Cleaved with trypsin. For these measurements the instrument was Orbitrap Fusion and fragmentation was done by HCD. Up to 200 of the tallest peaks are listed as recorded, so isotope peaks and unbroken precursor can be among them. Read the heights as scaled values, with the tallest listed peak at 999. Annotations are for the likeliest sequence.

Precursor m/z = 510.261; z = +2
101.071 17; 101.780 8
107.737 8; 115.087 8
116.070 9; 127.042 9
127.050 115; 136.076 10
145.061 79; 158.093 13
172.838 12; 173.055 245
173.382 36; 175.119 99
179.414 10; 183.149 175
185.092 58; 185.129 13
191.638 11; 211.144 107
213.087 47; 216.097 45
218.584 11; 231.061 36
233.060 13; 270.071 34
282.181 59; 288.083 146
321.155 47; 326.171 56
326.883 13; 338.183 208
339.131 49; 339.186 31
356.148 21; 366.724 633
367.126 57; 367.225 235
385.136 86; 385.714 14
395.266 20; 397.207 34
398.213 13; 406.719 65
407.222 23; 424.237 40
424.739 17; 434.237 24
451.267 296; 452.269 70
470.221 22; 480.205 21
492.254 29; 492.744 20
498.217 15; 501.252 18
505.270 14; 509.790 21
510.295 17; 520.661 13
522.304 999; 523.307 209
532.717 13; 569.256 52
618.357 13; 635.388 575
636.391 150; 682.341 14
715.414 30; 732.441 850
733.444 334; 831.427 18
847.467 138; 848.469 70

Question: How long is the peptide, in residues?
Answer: 9 residues in total.

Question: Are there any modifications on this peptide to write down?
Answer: None to report.

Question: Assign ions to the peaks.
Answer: y1 +R 175.119 | y2 +Y 338.183 | y3 +L 451.267 | y4 +A 522.304 | y5 +L 635.388 | y6 +P 732.441 | y6^2 366.724 | y7 +D 847.467 | y7^2 424.237 | b2 +GD 173.055 | b3 +D 288.083 | b4 +P 385.136 | b5 +L 498.217 | b6 +A 569.256 | b7 +L 682.341 | y1-NH3 158.093 | y2-NH3 321.155 | y3-NH3 434.237 | y5-NH3 618.357 | y6-NH3 715.414 | b3-H2O 270.071 | b4-H2O 367.126 | b5-H2O 480.205 | a2 145.061 | precursor-H2O^2 501.252 | internal PL-CO 183.149 | internal DP-CO 185.092 | internal LA 185.129 | internal PL 211.144 | internal DP 213.087 | internal DD 231.061 | internal PLA 282.181 | internal DPL 326.171 | internal PLAL 395.266 | internal DPLA 397.207 | immonium Y 136.076 | y2 isotope 339.186 | y6^2 isotope 367.225 | internal DPLA isotope 398.213 | y7^2 isotope 424.739 | y3 isotope 452.269 | y4 isotope 523.307 | y5 isotope 636.391 | y6 isotope 733.444 | y7 isotope 848.469

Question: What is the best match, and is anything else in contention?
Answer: GDDPLALYR
P(correct): 0.99

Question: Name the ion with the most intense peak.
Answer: m/z 522.304 represents y4, namely the last 4 residues (ALYR), charge 1+.

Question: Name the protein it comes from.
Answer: D-aminopeptidase (dppA, A0A0D8FT29), residues 252 to 260.